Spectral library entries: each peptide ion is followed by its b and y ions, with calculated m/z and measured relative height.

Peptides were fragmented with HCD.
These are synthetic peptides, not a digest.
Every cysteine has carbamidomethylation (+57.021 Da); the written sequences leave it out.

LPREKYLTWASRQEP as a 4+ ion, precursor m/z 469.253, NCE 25
pk 116.071 59.2 = y1
pk 211.144 2.8 = b2
pk 312.695 2.1 = b5++
pk 394.227 4.0 = b6++
pk 396.557 9.7 = b9+++
pk 420.236 3.5 = b10+++
pk 450.769 7.8 = b7++
pk 460.242 5.3 = y11+++
pk 501.293 26.6 = b8++
pk 529.273 3.9 = y4
pk 543.967 15.5 = b13+++
pk 586.981 100.0 = b14+++
pk 587.641 46.7 = y14+++
pk 594.332 27.8 = b9++
pk 616.305 27.7 = y5
pk 624.383 2.9 = b5
pk 629.851 6.1 = b10++
pk 687.342 11.6 = y6
pk 900.530 2.1 = b7

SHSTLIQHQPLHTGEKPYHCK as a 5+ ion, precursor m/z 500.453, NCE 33
pk 147.113 24.7 = y1
pk 222.605 8.5 = y3++
pk 225.098 100.0 = b2
pk 307.143 36.1 = y2
pk 312.130 9.8 = b3
pk 352.663 20.2 = y5++
pk 413.178 20.7 = b4
pk 416.710 10.2 = y6++
pk 444.202 27.2 = y3
pk 481.232 8.6 = y7++
pk 509.742 18.9 = y8++
pk 516.765 33.6 = b9++
pk 526.262 73.6 = b5
pk 560.266 58.8 = y9++
pk 577.951 34.2 = y14+++
pk 607.266 12.6 = y4
pk 628.796 25.6 = y10++
pk 639.346 26.9 = b6
pk 658.332 10.3 = y16+++
pk 704.318 55.9 = y5
pk 733.864 30.5 = y12++
pk 767.405 11.4 = b7
pk 1018.477 12.8 = y8
pk 1119.525 13.2 = y9

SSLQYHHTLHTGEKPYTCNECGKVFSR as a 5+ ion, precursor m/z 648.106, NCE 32
pk 175.071 46.8 = b2
pk 175.119 17.4 = y1
pk 254.648 5.4 = y4++
pk 262.151 19.1 = y2
pk 288.155 12.0 = b3
pk 318.695 5.4 = y5++
pk 347.206 8.3 = y6++
pk 409.219 77.0 = y3
pk 416.214 17.4 = b4
pk 427.221 32.1 = y7++
pk 477.725 8.0 = b8++
pk 491.742 4.4 = y8++
pk 508.288 100.0 = y4
pk 539.910 43.2 = y13+++
pk 548.764 13.2 = y9++
pk 579.277 4.7 = b5
pk 582.608 10.6 = y14+++
pk 602.797 17.8 = b10++
pk 627.308 28.8 = b16+++
pk 628.779 31.7 = y10++
pk 636.383 11.4 = y5
pk 653.320 5.2 = b11++
pk 678.312 37.0 = y17+++
pk 679.303 75.3 = y11++
pk 693.404 39.3 = y6
pk 716.336 11.5 = b6
pk 723.998 30.2 = y18+++
pk 746.352 13.9 = b13++
pk 752.348 6.5 = b19+++
pk 760.835 23.5 = y12++
pk 761.693 4.6 = y19+++
pk 795.362 15.7 = b20+++
pk 795.376 15.7 = y20+++
pk 809.361 91.0 = y13++
pk 841.062 27.8 = y21+++
pk 853.435 35.9 = y7
pk 873.409 9.4 = y14++
pk 886.748 7.4 = y22+++
pk 941.103 5.7 = y23+++
pk 954.443 4.3 = b8
pk 966.441 13.5 = y16++
pk 982.477 10.8 = y8
pk 1016.964 8.3 = y17++
pk 1067.527 6.2 = b9
pk 1096.520 9.4 = y9
pk 1192.540 3.1 = b20++
pk 1192.560 3.1 = y20++
pk 1204.586 3.2 = b10
pk 1256.551 5.2 = y10
pk 1357.599 4.6 = y11
pk 1617.715 3.0 = y13

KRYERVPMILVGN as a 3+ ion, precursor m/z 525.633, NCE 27
pk 133.061 42.2 = y1
pk 190.082 30.3 = y2
pk 289.151 7.3 = y3
pk 402.235 1.1 = y4
pk 416.743 0.6 = b6++
pk 530.790 4.1 = b8++
pk 587.332 21.5 = b9++
pk 643.874 70.7 = b10++
pk 693.408 100.0 = b11++
pk 721.919 73.0 = b12++
pk 832.479 0.9 = b6

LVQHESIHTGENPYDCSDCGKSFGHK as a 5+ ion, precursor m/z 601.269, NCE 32
pk 147.113 8.7 = y1
pk 213.160 4.8 = b2
pk 284.172 3.6 = y2
pk 341.193 3.3 = y3
pk 449.221 1.8 = b12+++
pk 460.724 3.6 = y8++
pk 472.751 2.4 = b8++
pk 488.262 2.3 = y4
pk 518.237 2.8 = y9++
pk 523.275 3.7 = b9++
pk 551.786 2.1 = b10++
pk 553.229 4.9 = y14+++
pk 561.753 8.7 = y10++
pk 575.294 7.3 = y5
pk 607.320 2.2 = b5
pk 616.307 17.6 = b11++
pk 641.769 16.1 = y11++
pk 673.328 100.0 = b12++
pk 694.352 2.1 = b6
pk 699.282 41.5 = y12++
pk 721.855 2.6 = b13++
pk 760.410 3.4 = y7
pk 780.814 4.0 = y13++
pk 920.441 2.7 = y8
pk 1035.468 2.4 = y9

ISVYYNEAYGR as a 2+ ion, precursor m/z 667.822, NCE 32
pk 175.119 5.2 = y1
pk 201.123 31.6 = b2
pk 232.140 10.1 = y2
pk 300.192 8.9 = b3
pk 395.204 10.7 = y3
pk 436.698 1.3 = y7++
pk 463.255 1.8 = b4
pk 466.241 22.6 = y4
pk 518.230 3.4 = y8++
pk 567.764 0.6 = y9++
pk 595.283 15.2 = y5
pk 709.326 53.9 = y6
pk 872.390 89.3 = y7
pk 1035.453 100.0 = y8
pk 1134.521 28.0 = y9
pk 1221.553 34.1 = y10

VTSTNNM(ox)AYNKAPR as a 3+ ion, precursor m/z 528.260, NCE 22
pk 201.123 19.1 = b2
pk 272.172 0.7 = y2
pk 343.209 0.8 = y3
pk 374.709 0.5 = y6++
pk 389.203 0.2 = b4
pk 410.227 0.5 = y7++
pk 483.745 0.8 = y8++
pk 503.246 0.2 = b5
pk 540.766 2.2 = y9++
pk 585.347 0.4 = y5
pk 597.788 5.8 = y10++
pk 648.312 9.6 = y11++
pk 691.828 100.0 = y12++
pk 742.352 34.5 = y13++
pk 819.447 0.2 = y7

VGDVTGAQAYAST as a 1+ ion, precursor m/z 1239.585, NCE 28
pk 207.098 1.9 = y2
pk 272.124 9.6 = b3
pk 278.135 1.1 = y3
pk 371.193 6.8 = b4
pk 441.198 6.8 = y4
pk 472.240 11.9 = b5
pk 512.235 3.5 = y5
pk 529.262 8.0 = b6
pk 600.299 36.9 = b7
pk 640.294 30.5 = y6
pk 711.331 16.4 = y7
pk 728.357 63.0 = b8
pk 768.352 6.8 = y8
pk 799.394 100.0 = b9
pk 869.400 12.4 = y9
pk 962.458 60.0 = b10
pk 968.468 1.7 = y10
pk 1033.495 46.9 = b11
pk 1120.527 17.0 = b12

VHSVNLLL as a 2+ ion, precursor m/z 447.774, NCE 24
pk 132.102 20.4 = y1
pk 237.135 1.2 = b2
pk 245.186 8.9 = y2
pk 269.143 1.2 = b5++
pk 324.167 0.7 = b3
pk 325.685 10.3 = b6++
pk 358.270 0.3 = y3
pk 382.227 4.9 = b7++
pk 423.235 0.7 = b4
pk 537.278 15.9 = b5
pk 650.362 100.0 = b6
pk 763.446 23.3 = b7

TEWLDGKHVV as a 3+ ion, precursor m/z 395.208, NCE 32
pk 118.086 55.0 = y1
pk 217.155 24.7 = y2
pk 231.098 65.2 = b2
pk 270.169 42.6 = y5++
pk 327.682 12.2 = y6++
pk 354.214 100.0 = y3
pk 384.224 13.6 = y7++
pk 417.177 7.3 = b3
pk 477.264 8.4 = y8++
pk 482.309 9.9 = y4
pk 539.330 40.2 = y5
pk 654.357 95.1 = y6
pk 767.441 62.6 = y7
pk 830.404 25.3 = b7

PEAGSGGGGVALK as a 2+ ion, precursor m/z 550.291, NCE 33
pk 147.113 18.5 = y1
pk 227.103 100.0 = b2
pk 260.197 12.1 = y2
pk 298.140 30.1 = b3
pk 301.187 0.7 = y7++
pk 331.234 18.0 = y3
pk 355.161 5.4 = b4
pk 373.214 0.8 = y9++
pk 401.725 0.4 = y10++
pk 430.302 2.5 = y4
pk 442.193 4.4 = b5
pk 487.324 3.6 = y5
pk 499.215 1.2 = b6
pk 501.764 0.7 = y12++
pk 544.345 4.4 = y6
pk 556.236 0.9 = b7
pk 601.367 8.6 = y7
pk 613.258 0.8 = b8
pk 658.388 22.4 = y8
pk 670.279 5.9 = b9
pk 745.420 14.6 = y9
pk 769.348 8.1 = b10
pk 802.442 37.6 = y10
pk 840.385 8.9 = b11
pk 873.479 86.9 = y11
pk 953.469 2.1 = b12
pk 1002.521 29.8 = y12

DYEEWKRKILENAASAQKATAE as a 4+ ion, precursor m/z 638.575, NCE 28
pk 148.060 100.0 = y1
pk 219.098 23.9 = y2
pk 279.098 17.3 = b2
pk 359.690 10.3 = y7++
pk 408.140 7.2 = b3
pk 438.725 6.0 = y9++
pk 519.277 24.7 = y5
pk 531.265 14.8 = y11++
pk 559.286 21.1 = b13+++
pk 568.280 9.2 = b8++
pk 582.965 15.9 = b14+++
pk 611.976 15.3 = b15+++
pk 624.822 11.9 = b9++
pk 647.336 40.2 = y6
pk 718.373 41.2 = y7
pk 778.401 29.3 = b20+++
pk 802.080 18.0 = b21+++
pk 802.907 17.8 = b12++
pk 805.405 92.7 = y8
pk 838.426 96.8 = b13++
pk 873.944 61.4 = b14++
pk 876.442 14.6 = y9
pk 917.460 17.6 = b15++
pk 1017.008 18.4 = b17++

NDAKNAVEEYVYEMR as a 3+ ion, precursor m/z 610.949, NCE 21
pk 175.119 5.1 = y1
pk 230.077 4.4 = b2
pk 306.159 6.0 = y2
pk 307.648 4.8 = b6++
pk 349.171 11.5 = y5++
pk 421.704 10.5 = b8++
pk 430.702 10.6 = y6++
pk 435.202 13.6 = y3
pk 486.225 29.1 = b9++
pk 495.223 3.7 = y7++
pk 567.757 42.0 = b10++
pk 598.265 100.0 = y4
pk 614.289 11.5 = b6
pk 617.291 19.6 = b11++
pk 697.334 56.0 = y5
pk 713.358 14.1 = b7
pk 842.400 6.0 = b8
pk 858.898 4.4 = y14++
pk 860.397 27.3 = y6
pk 971.443 33.4 = b9
pk 989.440 15.6 = y7
pk 1118.482 12.9 = y8
pk 1134.506 5.4 = b10

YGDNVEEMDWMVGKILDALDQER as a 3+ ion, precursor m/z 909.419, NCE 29
pk 175.119 12.4 = y1
pk 221.092 13.5 = b2
pk 336.119 21.0 = b3
pk 432.220 28.9 = y3
pk 450.162 21.4 = b4
pk 547.247 13.1 = y4
pk 549.230 26.4 = b5
pk 600.833 4.1 = y10++
pk 629.344 15.6 = y11++
pk 660.331 12.0 = y5
pk 678.273 6.0 = b6
pk 678.878 11.9 = y12++
pk 731.368 45.1 = y6
pk 744.398 8.9 = y13++
pk 837.438 27.5 = y14++
pk 846.395 38.9 = y7
pk 894.951 19.1 = y15++
pk 959.479 54.6 = y8
pk 960.471 48.0 = y16++
pk 1024.993 30.6 = y17++
pk 1072.563 42.0 = y9
pk 1089.514 100.0 = y18++
pk 1090.506 57.8 = b19++
pk 1139.048 20.8 = y19++
pk 1196.070 9.4 = y20++
pk 1200.658 16.4 = y10
pk 1253.583 8.8 = y21++
pk 1257.680 43.7 = y11
pk 1282.094 10.7 = y22++
pk 1356.748 19.3 = y12
pk 1370.503 3.4 = b11
pk 1487.789 10.9 = y13
pk 1673.868 3.4 = y14